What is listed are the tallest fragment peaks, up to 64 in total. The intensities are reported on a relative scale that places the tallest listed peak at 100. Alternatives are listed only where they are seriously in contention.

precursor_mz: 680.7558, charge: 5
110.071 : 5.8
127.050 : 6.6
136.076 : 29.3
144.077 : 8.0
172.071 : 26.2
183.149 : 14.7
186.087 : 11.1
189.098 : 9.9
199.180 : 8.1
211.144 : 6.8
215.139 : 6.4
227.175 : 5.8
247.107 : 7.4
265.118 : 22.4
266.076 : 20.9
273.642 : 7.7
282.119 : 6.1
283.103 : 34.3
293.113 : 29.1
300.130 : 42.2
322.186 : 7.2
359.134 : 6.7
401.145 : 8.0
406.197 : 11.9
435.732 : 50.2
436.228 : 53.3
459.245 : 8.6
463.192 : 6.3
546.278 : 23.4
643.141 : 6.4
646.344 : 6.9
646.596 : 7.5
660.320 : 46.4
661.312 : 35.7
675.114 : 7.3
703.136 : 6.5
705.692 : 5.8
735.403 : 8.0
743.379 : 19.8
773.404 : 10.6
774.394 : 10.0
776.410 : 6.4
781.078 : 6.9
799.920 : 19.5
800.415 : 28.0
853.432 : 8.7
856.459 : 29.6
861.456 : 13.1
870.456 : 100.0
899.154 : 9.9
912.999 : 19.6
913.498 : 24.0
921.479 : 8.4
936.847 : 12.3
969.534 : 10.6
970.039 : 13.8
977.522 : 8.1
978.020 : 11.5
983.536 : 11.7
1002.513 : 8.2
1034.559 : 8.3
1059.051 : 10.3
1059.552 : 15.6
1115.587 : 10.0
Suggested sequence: NGQYELIIQLHEKEQHVQDIIPINSHFR selected as M+1 - likely / NGQYELIIQLHEKEQ[Deamidated]HVQDIIPINSHFR - long shot / NGQYELIIQLHEKEQHVQ[Deamidated]DIIPINSHFR - long shot
Annotation (top candidate): y(7) at 870.456; y(7)²⁺ at 435.732; y(5) at 660.320; b(3) at 300.130; b(3)-NH3 at 283.103; imm(Y) at 136.076; int(YE) at 293.113; b(2) at 172.071; y(4) at 546.278; int(YE-CO) at 265.118; b(9) at 1059.552; int(IP-CO) at 183.149; int(YEL) at 406.197; y(8) at 983.536; int(GQ) at 186.087; y(6) at 773.404; y(7)-NH3 at 853.432; y(3) at 459.245; int(LI-CO) at 199.180; a(2) at 144.077; y(4)²⁺ at 273.642; y(2) at 322.186; b(11)-H2O²⁺ at 646.344; int(IP) at 211.144; b(4) at 463.192; b(3)-H2O at 282.119; imm(H) at 110.071; int(LI) at 227.175

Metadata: Species: Homo sapiens. For digestion, trypsin was used. Fragmentation mode: HCD.